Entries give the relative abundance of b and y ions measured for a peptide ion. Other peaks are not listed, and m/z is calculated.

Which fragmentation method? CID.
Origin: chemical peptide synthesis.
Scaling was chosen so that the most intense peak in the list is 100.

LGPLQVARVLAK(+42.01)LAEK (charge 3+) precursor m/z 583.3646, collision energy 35
268.166	5	b3
276.155	5	y2
347.193	10	y3
381.250	5	b4
418.261	14	b8^2
460.277	10	y4
467.795	48	b9^2
509.308	10	b5
524.337	38	b10^2
535.340	14	y9^2
559.856	24	b11^2
570.859	29	y10^2
608.377	10	b6
620.393	57	y11^2
630.382	24	y5
644.909	48	b12^2
684.422	100	y12^2
701.419	100	y6
736.969	19	b14^2
740.964	24	y13^2
789.490	90	y14^2
801.490	14	b15^2
814.503	14	y7
818.001	90	y15^2
913.572	5	y8
934.583	10	b9

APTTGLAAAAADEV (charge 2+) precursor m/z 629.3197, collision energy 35
247.129	6	y2
270.145	3	b3
362.156	19	y3
371.193	10	b4
428.214	2	b5
433.193	32	y4
504.230	63	y5
541.298	51	b6
575.267	37	y6
612.335	58	b7
646.304	23	y7
683.372	65	b8
717.341	38	y8
754.409	100	b9
825.446	83	b10
830.425	2	y9
887.447	6	y10
896.484	67	b11
988.495	5	y11
1011.511	34	b12
1140.553	35	b13

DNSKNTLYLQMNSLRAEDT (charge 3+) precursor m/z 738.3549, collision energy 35
235.092	4	y2
435.172	5	y4
468.725	3	b8^2
518.740	1	y9^2
525.267	4	b9^2
582.769	1	y10^2
589.296	9	b10^2
591.273	7	y5
639.311	2	y11^2
654.816	13	b11^2
660.295	10	b6
704.357	4	y6
711.838	4	b12^2
720.843	6	y12^2
755.354	7	b13^2
773.379	7	b7
791.389	3	y7
811.896	11	b14^2
889.946	47	b15^2
905.432	5	y8
925.465	23	b16^2
936.442	6	b8
989.986	100	b17^2
992.494	3	y17^2
1036.473	3	y9
1047.500	27	b18^2
1049.526	5	b9
1177.585	2	b10

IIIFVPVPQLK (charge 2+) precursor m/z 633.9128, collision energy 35
227.175	6	b2
340.259	4	b3
390.753	1	y7^2
485.308	14	y4
487.328	9	b4
520.829	11	y9^2
577.371	7	y10^2
584.377	2	y5
586.396	61	b5
681.429	100	y6
683.449	4	b6
780.498	14	y7
782.517	9	b7
927.566	17	y8
1007.629	2	b9
1040.650	16	y9
1120.713	3	b10

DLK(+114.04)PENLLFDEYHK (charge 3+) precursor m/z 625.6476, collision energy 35
229.118	3	b2
419.690	6	y6^2
447.235	1	y3
462.743	3	b7^2
471.256	47	b3
476.232	3	y7^2
519.285	3	b8^2
532.774	1	y8^2
568.309	2	b4
576.278	4	y4
589.796	2	y9^2
592.819	1	b9^2
691.305	7	y5
697.352	2	b5
702.843	100	y11^2
811.394	2	b6
823.912	22	y12^2
838.373	18	y6
924.479	5	b7
951.457	5	y7
1037.563	1	b8

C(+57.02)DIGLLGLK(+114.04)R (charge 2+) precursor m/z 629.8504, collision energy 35
276.065	15	b2
389.149	21	b3
407.269	2	y6^2
417.257	19	y2
435.780	3	y7^2
446.170	10	b4
492.322	18	y8^2
530.341	14	y3
549.835	3	y9^2
559.254	24	b5
587.362	100	y4
672.339	31	b6
700.446	65	y5
729.360	6	b7
813.531	13	y6
842.444	9	b8
870.552	55	y7
983.636	11	y8
1084.582	8	b9